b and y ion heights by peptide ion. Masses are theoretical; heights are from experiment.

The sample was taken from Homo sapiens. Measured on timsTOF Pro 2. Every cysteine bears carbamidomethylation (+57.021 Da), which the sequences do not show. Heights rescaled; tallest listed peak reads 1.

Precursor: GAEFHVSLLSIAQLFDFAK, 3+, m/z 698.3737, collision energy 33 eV
365.218/0.61 = y3
405.177/0.55 = b4
434.732/0.72 = y7 2+
477.756/0.72 = b9 2+
480.245/0.42 = y4
521.272/0.70 = b10 2+
542.236/0.07 = b5
577.814/0.59 = b11 2+
613.332/0.53 = b12 2+
627.314/1.00 = y5
728.336/0.34 = b7
740.398/0.85 = y6
841.420/0.43 = b8
868.456/0.74 = y7
939.493/0.46 = y8
954.504/0.49 = b9
1041.536/0.35 = b10
1052.578/0.45 = y9
1139.609/0.21 = y10
1154.620/0.45 = b11
1225.658/0.41 = b12

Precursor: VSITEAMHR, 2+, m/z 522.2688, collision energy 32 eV
300.192/0.04 = b3
312.178/0.05 = y2
401.239/0.02 = b4
443.218/0.03 = y3
514.255/0.10 = y4
530.282/0.02 = b5
601.319/0.02 = b6
643.298/0.12 = y5
732.360/0.02 = b7
744.346/1.00 = y6
857.430/0.28 = y7
869.419/0.02 = b8
944.462/0.23 = y8

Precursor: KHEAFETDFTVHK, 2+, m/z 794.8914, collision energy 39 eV
266.161/1.00 = b2
284.172/0.64 = y2
383.240/0.46 = y3
395.204/0.67 = b3
466.241/0.50 = b4
613.309/0.80 = b5
631.356/0.41 = y5
843.400/0.23 = b7
958.427/0.50 = b8
976.473/0.19 = y8
1123.542/0.40 = y9
1194.579/0.69 = y10

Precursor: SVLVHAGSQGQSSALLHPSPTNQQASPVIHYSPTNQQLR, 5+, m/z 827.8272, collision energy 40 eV
576.294/0.67 = b12 2+
622.313/0.92 = y10 2+
658.363/0.53 = y5
768.412/0.62 = b16 2+
776.915/0.56 = y13 2+
820.431/0.79 = y14 2+
855.950/0.48 = y15 2+
856.464/0.42 = y7
919.979/1.00 = y16 2+
928.984/0.70 = b19 2+
1085.056/0.06 = b22 2+
1106.559/0.28 = y9
1232.122/0.67 = y22 2+

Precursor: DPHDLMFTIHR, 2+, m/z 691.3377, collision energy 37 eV
673.378/1.00 = y5
804.419/0.16 = y6
917.503/0.25 = y7
1032.530/1.00 = y8
1169.588/0.58 = y9

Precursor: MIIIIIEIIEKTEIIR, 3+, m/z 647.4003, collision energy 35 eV
358.216/0.70 = b3
557.845/0.53 = y9 2+
584.384/0.61 = b5
622.366/0.51 = y10 2+
631.377/0.47 = y5
678.909/0.44 = y11 2+
697.468/0.19 = b6
735.451/0.84 = y12 2+
759.472/0.55 = y6
791.993/0.67 = y13 2+
826.511/0.85 = b7
848.535/1.00 = y14 2+
888.515/0.56 = y7
1001.599/0.46 = y8
1114.683/0.14 = y9
1243.726/0.21 = y10
1356.810/0.34 = y11

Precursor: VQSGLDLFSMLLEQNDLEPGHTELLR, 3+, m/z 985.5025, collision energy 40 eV
315.166/0.48 = b3
461.759/0.73 = y8 2+
485.272/0.41 = b5
526.280/1.00 = y9 2+
582.822/0.84 = y10 2+
600.299/0.57 = b6
631.377/0.43 = y5
640.336/0.73 = y11 2+
713.383/0.50 = b7
825.908/0.71 = y14 2+
860.451/0.53 = b8
882.450/0.43 = y15 2+
922.510/0.66 = y8
938.992/0.80 = y16 2+
1004.512/0.29 = y17 2+
1048.028/0.77 = y18 2+
1051.553/0.15 = y9
1078.524/0.56 = b10
1121.562/0.74 = y19 2+
1178.104/0.58 = y20 2+
1191.608/0.43 = b11
1235.618/0.53 = y21 2+
1279.664/0.43 = y11
1292.160/0.55 = y22 2+
1320.671/0.51 = y23 2+
1364.187/0.47 = y24 2+

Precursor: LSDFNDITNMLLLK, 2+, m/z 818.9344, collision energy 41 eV
260.197/0.44 = y2
316.150/0.16 = b3
373.281/0.26 = y3
463.219/0.16 = b4
486.365/0.30 = y4
577.262/0.29 = b5
617.405/0.17 = y5
692.289/0.44 = b6
731.448/0.21 = y6
805.373/0.14 = b7
832.496/1.00 = y7
906.420/0.09 = b8
945.580/0.47 = y8
1020.463/0.09 = b9
1060.607/0.37 = y9
1151.504/0.02 = b10
1174.650/0.36 = y10
1264.588/0.23 = b11
1321.718/0.15 = y11
1377.672/0.12 = b12
1436.745/0.08 = y12
1523.777/0.10 = y13

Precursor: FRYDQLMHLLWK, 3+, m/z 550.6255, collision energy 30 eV
546.258/0.45 = b8 2+
582.267/0.53 = b4
602.800/1.00 = b9 2+
696.419/0.54 = y5
710.326/0.50 = b5
823.410/0.32 = b6
954.450/0.50 = b7

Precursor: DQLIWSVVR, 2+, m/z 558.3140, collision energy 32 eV
244.093/0.54 = b2
274.187/0.41 = y2
357.177/0.20 = b3
373.256/0.19 = y3
460.288/0.37 = y4
470.261/0.31 = b4
646.367/1.00 = y5
656.340/0.29 = b5
759.451/0.46 = y6
872.535/0.37 = y7
941.509/0.36 = b8

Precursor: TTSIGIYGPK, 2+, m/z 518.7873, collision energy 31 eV
244.166/0.90 = y2
301.187/0.46 = y3
464.250/0.93 = y4
577.334/0.94 = y5
634.356/0.80 = y6
747.440/0.88 = y7
834.472/1.00 = y8
935.520/0.85 = y9

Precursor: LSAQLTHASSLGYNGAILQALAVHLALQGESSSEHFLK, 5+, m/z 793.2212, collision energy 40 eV
400.219/0.24 = b4
407.265/0.26 = y3
467.735/0.23 = y8 2+
498.759/0.36 = b10 2+
513.303/0.42 = b5
532.256/0.31 = y9 2+
544.324/0.27 = y4
583.812/0.26 = b12 2+
614.351/0.35 = b6
665.344/0.32 = b13 2+
673.367/0.03 = y5
681.338/0.39 = y12 2+
716.857/0.36 = y13 2+
750.876/0.98 = b15 2+
751.410/0.56 = b7
760.399/0.27 = y6
773.399/0.23 = y14 2+
786.394/0.10 = b16 2+
822.447/0.41 = b8
841.928/0.38 = y15 2+
842.936/0.27 = b17 2+
847.431/0.51 = y7
891.463/0.42 = y16 2+
909.479/0.14 = b9
926.981/0.36 = y17 2+
934.463/0.24 = y8
963.508/0.22 = b19 2+
983.523/0.33 = y18 2+
996.511/0.20 = b10
1019.042/0.59 = y19 2+
1063.505/0.13 = y9
1083.071/1.00 = y20 2+
1109.595/0.31 = b11
1120.527/0.20 = y10
1139.613/0.23 = y21 2+
1140.621/0.58 = b23 2+
1166.616/0.09 = b12
1196.155/0.52 = y22 2+
1248.585/0.20 = y11
1260.184/0.14 = y24 2+
1329.680/0.25 = b13
1361.670/0.18 = y12
1432.707/0.10 = y13
1527.306/0.03 = y29 2+
1545.791/0.16 = y14

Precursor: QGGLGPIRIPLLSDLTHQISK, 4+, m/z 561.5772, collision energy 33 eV
234.145/0.49 = y2
347.229/0.29 = y3
413.743/1.00 = y7 2+
475.287/0.50 = y4
514.772/0.89 = y9 2+
571.314/0.80 = y10 2+
612.346/0.53 = y5
627.856/0.55 = y11 2+
676.383/0.49 = y12 2+
709.412/0.51 = b14 2+
713.394/0.58 = y6
826.478/0.50 = y7
892.536/0.13 = b9
941.505/0.38 = y8
944.554/0.31 = y17 2+
1005.578/0.49 = b19 2+
1028.537/0.72 = y9
1141.621/0.23 = y10

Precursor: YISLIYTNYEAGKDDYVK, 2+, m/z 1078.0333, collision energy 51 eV
277.155/0.52 = b2
364.187/0.67 = b3
409.245/0.55 = y3
477.271/0.55 = b4
524.271/0.99 = y4
590.355/0.61 = b5
639.298/0.46 = y5
753.418/0.58 = b6
767.393/0.37 = y6
824.415/0.84 = y7
854.466/0.73 = b7
895.452/0.87 = y8
968.509/0.61 = b8
1024.495/0.89 = y9
1131.572/0.59 = b9
1187.558/1.00 = y10
1260.615/0.57 = b10
1301.601/0.50 = y11
1331.652/0.22 = b11
1402.649/0.47 = y12
1516.768/0.34 = b13
1565.712/0.48 = y13
1678.796/0.25 = y14